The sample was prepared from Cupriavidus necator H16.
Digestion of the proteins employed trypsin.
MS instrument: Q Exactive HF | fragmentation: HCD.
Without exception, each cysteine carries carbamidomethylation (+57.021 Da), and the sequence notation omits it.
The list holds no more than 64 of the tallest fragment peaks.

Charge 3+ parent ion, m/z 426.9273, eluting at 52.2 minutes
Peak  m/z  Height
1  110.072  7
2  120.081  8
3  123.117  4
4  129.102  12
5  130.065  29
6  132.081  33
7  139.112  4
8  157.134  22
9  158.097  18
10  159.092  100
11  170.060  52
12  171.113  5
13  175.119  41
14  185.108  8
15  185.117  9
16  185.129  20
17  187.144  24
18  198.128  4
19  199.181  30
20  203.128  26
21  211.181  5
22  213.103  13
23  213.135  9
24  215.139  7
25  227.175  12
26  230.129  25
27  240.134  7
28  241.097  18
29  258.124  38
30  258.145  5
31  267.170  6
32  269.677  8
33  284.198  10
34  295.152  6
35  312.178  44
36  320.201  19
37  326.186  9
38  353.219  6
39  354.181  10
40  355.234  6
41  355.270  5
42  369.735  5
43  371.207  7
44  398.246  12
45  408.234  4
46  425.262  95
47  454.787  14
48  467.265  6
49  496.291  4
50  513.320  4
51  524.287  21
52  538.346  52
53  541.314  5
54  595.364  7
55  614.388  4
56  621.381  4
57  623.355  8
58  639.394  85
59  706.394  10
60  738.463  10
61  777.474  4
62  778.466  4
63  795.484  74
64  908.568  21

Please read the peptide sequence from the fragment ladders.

For the precursor at m/z 426.9273 in charge state 3+, the neutral mass is 1277.760 Da.

Reading from the C-terminal end, the y series starts at water plus a proton (19.018):
y1 175.119: +156.101 = R
y2 312.178: +137.059 = H
y3 425.262: +113.084 = L/I
y4 538.346: +113.084 = L/I
y5 639.394: +101.048 = T
y6 738.463: +99.069 = V
y7 795.484: +57.021 = G
y8 908.568: +113.084 = L/I
Beyond the last y ion, up to the whole peptide (MH+): 370.20 = a gap, not read here

Stepping through the b ions from the N-terminus, beginning from a proton (1.007):
b2 258.124: +257.117 = a gap consistent with A + W, or E + Q
b3 371.207: +113.083 = L/I
b5 541.314: +170.107 = a gap consistent with A + V, or G + L/I

Together the steps give {257.117}LLGVTLLHR, with each open stretch written as its mass. L is written for L/I.

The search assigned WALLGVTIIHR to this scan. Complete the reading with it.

Gap 257.117 -> WA (257.116)
Total: 1277.761 Da calculated, 1277.760 Da from the precursor.

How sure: 99%
Peak identities:
110.072 immonium H
157.134 internal AL-CO
159.092 immonium W
171.113 internal LG
175.119 y1
185.129 internal AL
187.144 internal TI-CO
199.181 internal LL-CO
213.135 y3²⁺
215.139 internal TI
227.175 internal LL
230.129 a2
240.134 internal GVT-H2O
258.124 b2
258.145 internal GVT
269.677 y4²⁺
284.198 internal LLG
295.152 y2-NH3
312.178 y2
320.201 y5²⁺
355.234 internal ALLG
369.735 y6²⁺
371.207 b3
398.246 y7²⁺
408.234 y3-NH3
425.262 y3
454.787 y8²⁺
513.320 a5
538.346 y4
541.314 b5
621.381 y5-H2O
639.394 y5
738.463 y6
777.474 y7-H2O
795.484 y7
908.568 y8